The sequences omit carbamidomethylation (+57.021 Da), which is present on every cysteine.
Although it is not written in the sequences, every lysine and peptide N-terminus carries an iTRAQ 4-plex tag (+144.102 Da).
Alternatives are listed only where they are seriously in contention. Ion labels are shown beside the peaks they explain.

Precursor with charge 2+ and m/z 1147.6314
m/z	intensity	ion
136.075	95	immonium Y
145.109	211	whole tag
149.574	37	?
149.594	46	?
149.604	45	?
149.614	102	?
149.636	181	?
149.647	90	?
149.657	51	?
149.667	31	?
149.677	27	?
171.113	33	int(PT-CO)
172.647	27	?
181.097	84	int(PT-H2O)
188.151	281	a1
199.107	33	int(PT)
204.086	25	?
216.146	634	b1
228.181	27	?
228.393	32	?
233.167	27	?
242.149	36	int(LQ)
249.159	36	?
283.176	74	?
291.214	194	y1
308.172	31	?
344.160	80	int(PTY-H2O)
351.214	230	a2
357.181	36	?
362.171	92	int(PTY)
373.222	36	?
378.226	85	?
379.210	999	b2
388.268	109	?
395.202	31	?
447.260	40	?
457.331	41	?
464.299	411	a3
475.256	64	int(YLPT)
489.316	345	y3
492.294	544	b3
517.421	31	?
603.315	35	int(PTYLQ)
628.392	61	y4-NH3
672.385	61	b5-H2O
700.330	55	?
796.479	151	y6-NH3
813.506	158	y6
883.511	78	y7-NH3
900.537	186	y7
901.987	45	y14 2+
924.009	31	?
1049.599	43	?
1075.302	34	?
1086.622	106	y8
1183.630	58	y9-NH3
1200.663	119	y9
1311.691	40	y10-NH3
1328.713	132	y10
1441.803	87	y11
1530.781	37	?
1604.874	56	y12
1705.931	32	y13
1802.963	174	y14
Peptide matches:
  AYLPTYLQNWSPARPTK, 99%
Precursor error: +0.9 ppm | Intensity explained: 80% | Bonds covered: 13 of 16 | Protein match: Protein Flattop (Cfap126, Q6P8X9) | Protein's organism: Mus musculus

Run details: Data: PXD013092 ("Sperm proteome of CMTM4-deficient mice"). Biological source: Mus musculus. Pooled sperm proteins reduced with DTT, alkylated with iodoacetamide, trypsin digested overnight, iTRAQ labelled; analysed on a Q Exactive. Sample details: material: sperm; itraq mix: Cmtm4 knockout and wild type. The protease used was trypsin. The measurements were made on Q Exactive.